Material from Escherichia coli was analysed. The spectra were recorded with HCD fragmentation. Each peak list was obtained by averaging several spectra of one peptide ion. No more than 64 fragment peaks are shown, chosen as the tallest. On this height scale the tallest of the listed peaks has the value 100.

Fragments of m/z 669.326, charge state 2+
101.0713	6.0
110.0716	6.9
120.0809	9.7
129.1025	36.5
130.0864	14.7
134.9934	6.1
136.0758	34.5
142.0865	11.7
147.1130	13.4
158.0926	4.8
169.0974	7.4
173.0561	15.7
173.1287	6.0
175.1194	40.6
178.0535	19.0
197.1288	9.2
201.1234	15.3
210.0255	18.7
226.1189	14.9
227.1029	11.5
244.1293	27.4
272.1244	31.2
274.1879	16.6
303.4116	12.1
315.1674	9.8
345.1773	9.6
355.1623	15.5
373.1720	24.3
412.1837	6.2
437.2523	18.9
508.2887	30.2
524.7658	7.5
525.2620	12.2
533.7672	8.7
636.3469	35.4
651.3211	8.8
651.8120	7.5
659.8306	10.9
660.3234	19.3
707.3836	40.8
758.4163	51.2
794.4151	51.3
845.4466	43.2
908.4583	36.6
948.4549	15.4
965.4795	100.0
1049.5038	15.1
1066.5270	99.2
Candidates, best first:
#1 N(deam)GVTGNSAQAYVR - 99%
Bond coverage: 11 of 12
Protein's organism: Escherichia coli
Fragment matches:
101.07: imm. Q
136.08: imm. Y
158.09: y(1)-NH3
173.06: b(2)
173.13: internal VT-CO
175.12: y(1)
201.12: internal VT
244.13: a(3)
272.12: b(3)
274.19: y(2)
315.17: internal GVTG
345.18: a(4)
355.16: b(4)-H2O
373.17: b(4)
412.18: b(5)-H2O
437.25: y(3)
508.29: y(4)
524.77: y(10)-H2O++
533.77: y(10)++
636.35: y(5)
660.32: prec-H2O++
707.38: y(6)
794.42: y(7)
908.46: y(8)
948.45: y(9)-NH3
965.48: y(9)
1049.50: y(10)-NH3
1066.53: y(10)